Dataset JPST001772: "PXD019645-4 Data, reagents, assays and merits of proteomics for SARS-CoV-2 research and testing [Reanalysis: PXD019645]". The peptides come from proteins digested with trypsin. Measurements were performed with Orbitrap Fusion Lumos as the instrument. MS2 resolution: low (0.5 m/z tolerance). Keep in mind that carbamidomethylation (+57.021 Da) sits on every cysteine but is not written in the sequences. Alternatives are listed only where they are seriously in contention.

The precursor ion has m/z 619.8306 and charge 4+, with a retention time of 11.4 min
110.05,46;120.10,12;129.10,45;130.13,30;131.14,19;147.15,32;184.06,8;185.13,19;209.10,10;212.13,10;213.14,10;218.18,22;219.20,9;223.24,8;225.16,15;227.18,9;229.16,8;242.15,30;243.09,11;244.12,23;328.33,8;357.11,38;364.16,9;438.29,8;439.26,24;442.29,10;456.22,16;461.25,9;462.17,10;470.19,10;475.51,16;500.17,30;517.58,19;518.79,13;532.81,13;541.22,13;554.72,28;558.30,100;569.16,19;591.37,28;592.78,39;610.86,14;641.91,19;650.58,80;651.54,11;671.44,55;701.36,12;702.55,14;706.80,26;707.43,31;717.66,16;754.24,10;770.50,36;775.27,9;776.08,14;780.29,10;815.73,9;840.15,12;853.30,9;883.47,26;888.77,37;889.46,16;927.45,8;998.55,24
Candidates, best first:
  DPNKVFPEHIGEDVLRPAMLAK: secure, 99%
PTMs: none
Order taken from the database: D1-N3, K4-F6, G11-D13, V14-A18, M19-L20
Annotation:
* 110.05 = imm H
* 120.10 = imm F
* 129.10 = y1-H2O
* 147.15 = y1
* 185.13 = a2
* 218.18 = y2
* 438.29 = b4-NH3
* 462.17 = y4
* 500.17 = y9²⁺
* 517.58 = y14³⁺
* 532.81 = b9²⁺
* 592.78 = y16³⁺
* 650.58 = y12²⁺
* 701.36 = b6
* 706.80 = y13²⁺
* 717.66 = y19³⁺
* 840.15 = y15²⁺
* 888.77 = y16²⁺
* 927.45 = b8
* 998.55 = y9